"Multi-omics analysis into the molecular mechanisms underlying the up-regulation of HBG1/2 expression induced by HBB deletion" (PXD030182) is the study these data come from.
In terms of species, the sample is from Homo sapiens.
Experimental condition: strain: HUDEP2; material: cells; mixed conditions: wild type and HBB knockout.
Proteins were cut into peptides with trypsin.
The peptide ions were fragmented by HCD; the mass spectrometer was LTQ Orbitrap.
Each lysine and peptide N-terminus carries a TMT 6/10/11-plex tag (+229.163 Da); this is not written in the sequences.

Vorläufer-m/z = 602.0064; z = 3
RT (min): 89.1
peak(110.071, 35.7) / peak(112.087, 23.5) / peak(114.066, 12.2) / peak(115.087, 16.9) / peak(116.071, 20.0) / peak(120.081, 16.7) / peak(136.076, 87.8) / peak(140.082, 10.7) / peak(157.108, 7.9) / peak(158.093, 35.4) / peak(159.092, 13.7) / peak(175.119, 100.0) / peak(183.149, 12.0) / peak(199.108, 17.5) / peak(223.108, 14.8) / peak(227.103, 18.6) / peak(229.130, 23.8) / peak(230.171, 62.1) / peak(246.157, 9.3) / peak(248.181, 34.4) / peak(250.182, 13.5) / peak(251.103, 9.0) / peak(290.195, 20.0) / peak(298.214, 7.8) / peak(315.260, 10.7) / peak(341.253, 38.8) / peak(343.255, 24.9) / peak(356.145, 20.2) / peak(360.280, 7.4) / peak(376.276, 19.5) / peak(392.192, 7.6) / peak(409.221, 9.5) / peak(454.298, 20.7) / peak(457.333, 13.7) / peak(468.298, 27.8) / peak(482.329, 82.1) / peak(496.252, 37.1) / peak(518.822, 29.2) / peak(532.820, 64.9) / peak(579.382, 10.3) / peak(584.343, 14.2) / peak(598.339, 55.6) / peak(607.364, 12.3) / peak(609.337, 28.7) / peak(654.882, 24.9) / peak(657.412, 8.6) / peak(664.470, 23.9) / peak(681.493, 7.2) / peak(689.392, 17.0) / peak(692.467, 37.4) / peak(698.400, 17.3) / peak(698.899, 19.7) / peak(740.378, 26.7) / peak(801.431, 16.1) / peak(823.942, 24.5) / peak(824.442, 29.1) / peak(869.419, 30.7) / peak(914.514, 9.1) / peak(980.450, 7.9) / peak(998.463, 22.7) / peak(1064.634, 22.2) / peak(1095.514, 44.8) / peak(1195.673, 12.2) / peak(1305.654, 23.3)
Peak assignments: 175.119 y1, 246.157 y2, 409.221 y3, 496.252 y4, 609.337 y5, 740.378 y6, 869.419 y7, 998.463 y8, 1095.514 y9, 1305.654 y11, 343.255 b1, 250.182 b2²⁺, 468.298 b6²⁺, 1064.634 b7, 532.820 b7²⁺, 1195.673 b8, 598.339 b8²⁺, 654.882 b9²⁺, 698.400 b10²⁺, 157.108 y1-H2O, 158.093 y1-NH3, 229.130 y2-NH3, 392.192 y3-NH3, 980.450 y8-H2O, 482.329 b2-NH3, 579.382 b3-NH3, 290.195 b3-NH3²⁺, 692.467 b4-NH3, 689.392 b10-H2O²⁺, 315.260 a1, 199.108 internal PE-CO, 223.108 internal SY-CO, 227.103 internal PE, 251.103 internal SY, 356.145 internal PEE, 112.087 R-NH3 immonium, 136.076 Y immonium, 230.171 whole tag, 698.899 b10²⁺+i
Putative peptide: IRPLPEEMLSYAR (very strong, 99%)
Modifications: only the fixed ones
Chemical formula: C78[13C]4H135N20[15N]O22S
Theoretical neutral mass: 1802.9916 Da
Mass error: +3.2 ppm
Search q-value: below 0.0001
Protein match: Exosome complex component 10 (EXOSC10, Q01780)
Residues: 426-438
Observed mass: 1802.997 Da